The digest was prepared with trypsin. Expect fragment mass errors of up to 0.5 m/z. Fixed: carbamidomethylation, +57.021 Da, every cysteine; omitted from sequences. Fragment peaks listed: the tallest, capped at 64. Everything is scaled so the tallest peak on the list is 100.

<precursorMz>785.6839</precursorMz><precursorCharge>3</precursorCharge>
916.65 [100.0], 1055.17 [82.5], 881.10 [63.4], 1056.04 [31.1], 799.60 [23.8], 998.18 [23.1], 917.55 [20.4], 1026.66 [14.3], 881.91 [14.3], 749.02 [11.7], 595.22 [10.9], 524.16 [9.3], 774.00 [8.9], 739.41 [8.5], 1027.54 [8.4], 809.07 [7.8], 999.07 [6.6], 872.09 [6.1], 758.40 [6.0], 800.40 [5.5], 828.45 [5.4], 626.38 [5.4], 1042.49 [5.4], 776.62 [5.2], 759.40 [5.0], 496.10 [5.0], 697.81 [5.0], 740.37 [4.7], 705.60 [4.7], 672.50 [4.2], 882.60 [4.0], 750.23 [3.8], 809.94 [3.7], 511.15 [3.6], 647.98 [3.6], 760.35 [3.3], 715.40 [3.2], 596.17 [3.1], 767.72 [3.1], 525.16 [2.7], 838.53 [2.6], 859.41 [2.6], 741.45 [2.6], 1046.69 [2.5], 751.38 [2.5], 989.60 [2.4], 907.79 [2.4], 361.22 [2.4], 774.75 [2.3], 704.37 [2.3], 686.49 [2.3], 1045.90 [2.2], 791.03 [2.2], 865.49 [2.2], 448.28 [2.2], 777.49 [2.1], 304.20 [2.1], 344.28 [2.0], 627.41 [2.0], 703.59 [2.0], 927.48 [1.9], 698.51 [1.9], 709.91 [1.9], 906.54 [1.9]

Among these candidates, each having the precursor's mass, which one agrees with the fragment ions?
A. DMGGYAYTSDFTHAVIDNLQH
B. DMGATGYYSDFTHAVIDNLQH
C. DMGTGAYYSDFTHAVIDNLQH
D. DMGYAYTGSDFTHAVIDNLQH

Answer: A

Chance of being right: 99%
Peaks accounted for:
304.20	b3
361.22	b4
524.16	b5
525.16	b5 M+1
595.22	b6
596.17	b6 M+1
626.38	y5
627.41	y5 M+1
647.98	y11^2
739.41	y6
749.02	y13^2
758.40	b7
799.60	y14^2
838.53	y7
859.41	b8
865.49	b16^2
881.10	y15^2
916.65	y16^2
998.18	y17^2
1026.66	y18^2
1055.17	y19^2